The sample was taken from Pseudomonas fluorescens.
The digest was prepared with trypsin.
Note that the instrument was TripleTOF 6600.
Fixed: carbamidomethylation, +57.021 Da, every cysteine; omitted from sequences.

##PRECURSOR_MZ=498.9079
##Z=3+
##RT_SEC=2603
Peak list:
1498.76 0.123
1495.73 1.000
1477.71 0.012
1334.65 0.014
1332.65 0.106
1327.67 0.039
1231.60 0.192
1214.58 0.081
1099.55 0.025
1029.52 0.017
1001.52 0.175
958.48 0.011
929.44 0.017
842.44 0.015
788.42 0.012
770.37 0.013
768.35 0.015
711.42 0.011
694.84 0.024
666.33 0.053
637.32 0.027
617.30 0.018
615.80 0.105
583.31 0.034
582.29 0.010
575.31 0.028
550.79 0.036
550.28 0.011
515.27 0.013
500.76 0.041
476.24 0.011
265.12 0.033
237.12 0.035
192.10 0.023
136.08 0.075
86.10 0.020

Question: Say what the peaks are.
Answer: 583.31 y5+, 711.42 y6+, 842.44 y7+, 1099.55 y10+, 550.28 y10++, 615.80 y11++, 666.33 y12++, 265.12 b2+, 237.12 a2+, 86.10 imm(L/I), 136.08 imm(Y)

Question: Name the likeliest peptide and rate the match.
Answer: YTMAADMKHDIAK - confident

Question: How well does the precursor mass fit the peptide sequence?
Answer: Since the calculated m/z is 498.9075, the error works out to +0.8 ppm.

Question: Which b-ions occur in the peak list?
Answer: b2.

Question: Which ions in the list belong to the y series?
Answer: y5, y6, y7, y10, y11 and y12.